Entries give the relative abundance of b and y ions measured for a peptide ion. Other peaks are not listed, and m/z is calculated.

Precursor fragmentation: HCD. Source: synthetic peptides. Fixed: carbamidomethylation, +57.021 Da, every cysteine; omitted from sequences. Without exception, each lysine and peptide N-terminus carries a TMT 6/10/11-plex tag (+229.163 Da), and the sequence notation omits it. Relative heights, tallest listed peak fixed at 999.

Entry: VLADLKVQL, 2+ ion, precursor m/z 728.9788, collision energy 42
picco 628.3867: 999 b4
picco 329.2386: 969 b1
picco 442.3227: 490 b2
picco 549.8680: 480 b6 2+
picco 829.5709: 290 y5
picco 741.4708: 250 b5
picco 513.3598: 240 b3
picco 599.4022: 210 b7 2+
picco 716.4868: 200 y4
picco 944.5978: 190 y6
picco 1128.7190: 140 y8
picco 663.4315: 130 b8 2+
picco 1015.6349: 130 y7
picco 260.1605: 20 y2

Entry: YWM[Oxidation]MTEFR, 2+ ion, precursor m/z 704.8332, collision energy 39
picco 322.1874: 999 y2
picco 393.2336: 549 b1
picco 175.1190: 519 y1
picco 579.3129: 220 b2
picco 683.3181: 110 y5
picco 451.2299: 60 y3
picco 726.3483: 60 b3
picco 857.3887: 30 b4
picco 1087.4790: 30 b6
picco 958.4364: 20 b5
picco 1016.4329: 20 y7

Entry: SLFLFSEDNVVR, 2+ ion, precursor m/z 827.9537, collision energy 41
picco 487.2987: 999 y4
picco 175.1190: 929 y1
picco 577.3547: 719 b3
picco 317.2022: 669 b1
picco 430.2863: 599 b2
picco 690.4388: 559 b4
picco 837.5072: 220 b5
picco 1168.6088: 210 b8
picco 602.3256: 170 y5
picco 1225.6212: 160 y10
picco 1078.5527: 110 y9
picco 1338.7052: 110 y11
picco 818.4003: 100 y7
picco 965.4687: 100 y8
picco 1053.5818: 100 b7
picco 1282.6517: 100 b9
picco 1480.7885: 90 b11
picco 274.1874: 70 y2
picco 373.2558: 70 y3
picco 924.5392: 60 b6

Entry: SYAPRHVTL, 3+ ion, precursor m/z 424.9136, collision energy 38
picco 402.7319: 999 b5 2+
picco 471.2614: 569 b6 2+
picco 480.2656: 280 b2
picco 551.3027: 280 b3
picco 132.1019: 170 y1
picco 233.1496: 150 y2
picco 317.2022: 140 b1
picco 804.4565: 110 b5
picco 520.7956: 90 b7 2+
picco 722.4308: 40 y6
picco 571.3194: 30 b8 2+
picco 941.5154: 20 b6